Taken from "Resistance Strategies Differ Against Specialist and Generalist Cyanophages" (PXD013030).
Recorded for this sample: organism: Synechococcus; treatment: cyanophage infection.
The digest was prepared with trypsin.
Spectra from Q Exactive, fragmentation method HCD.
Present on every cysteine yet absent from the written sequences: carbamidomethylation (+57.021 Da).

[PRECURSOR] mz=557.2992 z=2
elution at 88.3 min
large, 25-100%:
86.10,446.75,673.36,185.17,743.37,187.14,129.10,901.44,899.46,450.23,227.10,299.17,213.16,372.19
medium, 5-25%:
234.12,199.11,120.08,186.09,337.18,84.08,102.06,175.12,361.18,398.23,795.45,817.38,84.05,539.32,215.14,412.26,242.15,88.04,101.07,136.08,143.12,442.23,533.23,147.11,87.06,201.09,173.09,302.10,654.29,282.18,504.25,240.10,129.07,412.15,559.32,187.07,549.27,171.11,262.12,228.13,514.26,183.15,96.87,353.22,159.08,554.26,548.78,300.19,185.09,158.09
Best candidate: TIPEPNSSLR
Chance of being right: 90%
Also possible: nothing close
Formula: C47H80N14O17 | Precursor mass error: +1.1 ppm | Intensity explained: 31% | Bond coverage: 3 of 9 | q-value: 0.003 | Order taken from the database: T1-I2, P3-E4, P5-L9
Identified fragments: [(86.10, "imm. L/I"), (673.36, "y6"), (187.14, "a2"), (899.46, "y8"), (450.23, "y8++"), (337.18, "y6++"), (102.06, "imm. E"), (175.12, "y1"), (84.05, "imm. E-H2O"), (215.14, "b2"), (87.06, "imm. N"), (158.09, "y1-NH3")]